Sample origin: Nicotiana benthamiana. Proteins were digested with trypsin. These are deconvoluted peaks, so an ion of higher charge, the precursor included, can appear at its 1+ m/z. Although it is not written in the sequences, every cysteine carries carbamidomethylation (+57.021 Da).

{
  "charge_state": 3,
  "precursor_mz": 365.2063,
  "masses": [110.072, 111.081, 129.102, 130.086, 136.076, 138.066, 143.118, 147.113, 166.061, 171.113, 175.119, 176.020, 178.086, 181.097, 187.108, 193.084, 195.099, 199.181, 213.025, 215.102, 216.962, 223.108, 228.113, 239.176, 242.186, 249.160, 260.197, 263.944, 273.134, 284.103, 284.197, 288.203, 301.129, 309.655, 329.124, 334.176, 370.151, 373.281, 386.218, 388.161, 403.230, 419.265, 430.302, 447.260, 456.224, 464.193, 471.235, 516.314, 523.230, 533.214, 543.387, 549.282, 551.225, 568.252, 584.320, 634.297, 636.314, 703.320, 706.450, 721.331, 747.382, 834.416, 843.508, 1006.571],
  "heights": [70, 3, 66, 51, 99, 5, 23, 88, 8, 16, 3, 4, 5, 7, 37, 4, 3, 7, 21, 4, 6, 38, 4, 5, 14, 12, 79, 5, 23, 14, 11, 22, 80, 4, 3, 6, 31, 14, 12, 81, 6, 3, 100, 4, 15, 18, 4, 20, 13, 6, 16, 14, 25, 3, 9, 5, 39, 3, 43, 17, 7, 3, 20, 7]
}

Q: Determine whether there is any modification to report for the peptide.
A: No, there is none to report.

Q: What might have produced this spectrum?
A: SYHYIGLLK
How sure: firm
Lower-ranked matches: none close

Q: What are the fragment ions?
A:
- 110.07: H immonium
- 129.10: y1-H2O
- 130.09: y1-NH3
- 136.08: Y immonium
- 143.12: internal IG-CO
- 147.11: y1
- 171.11: internal IG
- 223.11: a2
- 242.19: y2-H2O
- 260.20: y2
- 273.13: internal YH-CO
- 284.20: internal IGL
- 301.13: internal YH
- 334.18: internal YIG
- 370.15: b3-H2O
- 373.28: y3
- 388.16: b3
- 430.30: y4
- 447.26: internal YIGL
- 464.19: internal YHY
- 471.24: internal HYIG
- 523.23: a4
- 533.21: b4-H2O
- 543.39: y5
- 551.23: b4
- 703.32: b6-H2O
- 706.45: y6
- 721.33: b6
- 834.42: b7
- 843.51: y7
- 1006.57: y8

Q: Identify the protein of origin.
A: Eukaryotic translation initiation factor 3 subunit J (LOC104241632, A0A1U7XS50, Nicotiana sylvestris), residues 143 to 151; it is shared, with other genes numbering 3.

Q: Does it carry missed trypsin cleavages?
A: None.

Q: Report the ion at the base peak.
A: Peak at m/z 430.302, assigned y4: the last 4 residues (GLLK), charge 1+.

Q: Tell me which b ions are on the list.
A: b3, b4, b6 and b7.